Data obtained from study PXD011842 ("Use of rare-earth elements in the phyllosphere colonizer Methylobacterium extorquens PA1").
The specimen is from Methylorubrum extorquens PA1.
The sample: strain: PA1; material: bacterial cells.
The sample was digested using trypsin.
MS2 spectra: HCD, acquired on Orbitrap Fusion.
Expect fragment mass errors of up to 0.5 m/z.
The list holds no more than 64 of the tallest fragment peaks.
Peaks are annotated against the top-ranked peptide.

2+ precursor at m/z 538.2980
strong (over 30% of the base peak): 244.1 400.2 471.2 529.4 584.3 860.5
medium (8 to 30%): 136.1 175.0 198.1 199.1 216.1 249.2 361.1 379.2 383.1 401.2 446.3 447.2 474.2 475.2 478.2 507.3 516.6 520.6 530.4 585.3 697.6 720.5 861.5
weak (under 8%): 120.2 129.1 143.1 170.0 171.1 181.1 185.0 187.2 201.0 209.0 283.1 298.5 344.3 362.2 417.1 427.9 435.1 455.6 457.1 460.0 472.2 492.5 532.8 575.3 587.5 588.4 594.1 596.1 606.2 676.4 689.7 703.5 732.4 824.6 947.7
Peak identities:
m/z 175.0: y1 +R
m/z 400.2: y3 +PQ
m/z 471.2: y4 +A
m/z 584.3: y5 +L
m/z 697.6: y6 +I
m/z 860.5: y7 +Y
m/z 216.1: b2 +QS
m/z 379.2: b3 +Y
m/z 676.4: b6 +ILA
m/z 383.1: y3-NH3
m/z 198.1: b2-H2O
m/z 361.1: b3-H2O
m/z 474.2: b4-H2O
m/z 475.2: b4-NH3
m/z 529.4: precursor-H2O++
m/z 136.1: imm Y
m/z 401.2: y3 isotope
m/z 472.2: y4 isotope
m/z 585.3: y5 isotope
m/z 861.5: y7 isotope
Candidate sequences:
1. QSYILAPQR: 0.99
Mods: none
Elemental formula: C48H78N14O14
Monoisotopic mass: 1074.5822 Da
Bonds covered: 6 of 8
Protein match: Large ribosomal subunit protein uL2 (rplB, A9W4Q4)
Stretches of unproven order: Q1-S2, P7-Q8